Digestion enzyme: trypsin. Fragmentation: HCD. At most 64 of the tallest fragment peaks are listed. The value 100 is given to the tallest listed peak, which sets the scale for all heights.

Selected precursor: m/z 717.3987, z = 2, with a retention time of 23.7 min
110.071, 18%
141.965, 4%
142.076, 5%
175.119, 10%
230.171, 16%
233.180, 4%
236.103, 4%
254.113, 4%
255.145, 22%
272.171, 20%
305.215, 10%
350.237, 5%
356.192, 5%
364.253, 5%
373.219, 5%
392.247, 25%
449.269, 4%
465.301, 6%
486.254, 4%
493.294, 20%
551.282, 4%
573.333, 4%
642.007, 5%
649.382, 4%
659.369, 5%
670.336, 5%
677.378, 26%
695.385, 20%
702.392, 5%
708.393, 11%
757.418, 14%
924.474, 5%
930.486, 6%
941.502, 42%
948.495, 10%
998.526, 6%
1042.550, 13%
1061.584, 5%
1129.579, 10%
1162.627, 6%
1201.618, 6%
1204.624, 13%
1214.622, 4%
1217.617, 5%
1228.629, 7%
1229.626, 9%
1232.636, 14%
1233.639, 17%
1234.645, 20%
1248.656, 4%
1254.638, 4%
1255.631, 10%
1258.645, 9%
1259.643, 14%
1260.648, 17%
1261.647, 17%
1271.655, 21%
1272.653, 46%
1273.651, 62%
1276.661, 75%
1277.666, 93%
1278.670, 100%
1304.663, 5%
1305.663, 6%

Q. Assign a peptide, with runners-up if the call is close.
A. [TMTpro]-STPSPSSLTPR (high)

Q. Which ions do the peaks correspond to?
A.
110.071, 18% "n/a"
141.965, 4% "n/a"
142.076, 5% "n/a"
175.119, 10% "y1"
230.171, 16% "n/a"
233.180, 4% "n/a"
236.103, 4% "n/a"
254.113, 4% "n/a"
255.145, 22% "y2-NH3"
272.171, 20% "y2"
305.215, 10% "tag ion"
350.237, 5% "n/a"
356.192, 5% "y3-NH3"
364.253, 5% "a1"
373.219, 5% "y3"
392.247, 25% "b1"
449.269, 4% "n/a"
465.301, 6% "a2"
486.254, 4% "internal PSSLT"
493.294, 20% "b2"
551.282, 4% "n/a"
573.333, 4% "y5"
642.007, 5% "n/a"
649.382, 4% "a4"
659.369, 5% "b4-H2O"
670.336, 5% "n/a"
677.378, 26% "b4"
695.385, 20% "n/a"
702.392, 5% "n/a"
708.393, 11% "parent-H2O 2+"
757.418, 14% "y7"
924.474, 5% "y9-NH3"
930.486, 6% "b7-H2O"
941.502, 42% "y9"
948.495, 10% "b7"
998.526, 6% "n/a"
1042.550, 13% "y10"
1061.584, 5% "b8"
1129.579, 10% "n/a"
1162.627, 6% "b9"
1201.618, 6% "n/a"
1204.624, 13% "n/a"
1214.622, 4% "n/a"
1217.617, 5% "n/a"
1228.629, 7% "n/a"
1229.626, 9% "n/a"
1232.636, 14% "n/a"
1233.639, 17% "n/a"
1234.645, 20% "n/a"
1248.656, 4% "n/a"
1254.638, 4% "n/a"
1255.631, 10% "n/a"
1258.645, 9% "n/a"
1259.643, 14% "n/a"
1260.648, 17% "n/a"
1261.647, 17% "n/a"
1271.655, 21% "n/a"
1272.653, 46% "n/a"
1273.651, 62% "n/a"
1276.661, 75% "n/a"
1277.666, 93% "n/a"
1278.670, 100% "n/a"
1304.663, 5% "n/a"
1305.663, 6% "n/a"

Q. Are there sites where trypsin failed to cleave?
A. Zero.

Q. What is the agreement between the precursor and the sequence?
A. m/z (calc) = 717.3996; error = -1.3 ppm.

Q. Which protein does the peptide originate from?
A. Proline/serine-rich coiled-coil protein 1 (PSRC1, Q6PGN9), residues 137 to 147.